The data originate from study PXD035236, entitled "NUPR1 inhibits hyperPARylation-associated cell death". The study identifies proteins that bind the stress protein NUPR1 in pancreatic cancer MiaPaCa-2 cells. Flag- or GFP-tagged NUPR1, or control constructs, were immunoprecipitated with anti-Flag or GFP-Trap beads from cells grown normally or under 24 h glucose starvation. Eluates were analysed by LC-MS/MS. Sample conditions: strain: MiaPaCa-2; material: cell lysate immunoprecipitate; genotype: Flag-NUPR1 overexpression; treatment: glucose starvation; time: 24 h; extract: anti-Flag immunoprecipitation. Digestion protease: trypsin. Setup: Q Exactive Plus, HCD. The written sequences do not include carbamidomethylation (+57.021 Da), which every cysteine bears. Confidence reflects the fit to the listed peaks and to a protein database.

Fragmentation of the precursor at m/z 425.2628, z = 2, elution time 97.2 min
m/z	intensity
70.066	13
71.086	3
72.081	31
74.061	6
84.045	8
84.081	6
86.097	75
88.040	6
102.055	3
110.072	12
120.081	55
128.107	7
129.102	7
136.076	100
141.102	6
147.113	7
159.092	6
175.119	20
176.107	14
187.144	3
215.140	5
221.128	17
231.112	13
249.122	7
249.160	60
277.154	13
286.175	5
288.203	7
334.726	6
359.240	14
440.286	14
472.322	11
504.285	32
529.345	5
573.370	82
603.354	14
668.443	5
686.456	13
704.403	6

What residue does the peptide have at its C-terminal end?
R (arginine).

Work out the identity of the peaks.
immonium T at 74.061 | immonium L/I at 86.097 | immonium Y at 136.076 | y1 at 175.119 | int LT-CO at 187.144 | int LT at 215.140 | a2 at 249.160 | b2 at 277.154 | int TLA at 286.175 | y2 at 288.203 | y6-H2O^2+ at 334.726 | y3 at 359.240 | y4 at 472.322 | y5 at 573.370 | y6-H2O at 668.443 | y6 at 686.456

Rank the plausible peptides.
YLTLAIR
Reliability: firm

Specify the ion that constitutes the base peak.
At m/z 136.076: immonium Y, corresponding to the immonium ion of tyrosine.

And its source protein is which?
Repulsive guidance molecule B (RGMB, Q6NW40), residues 288 to 294.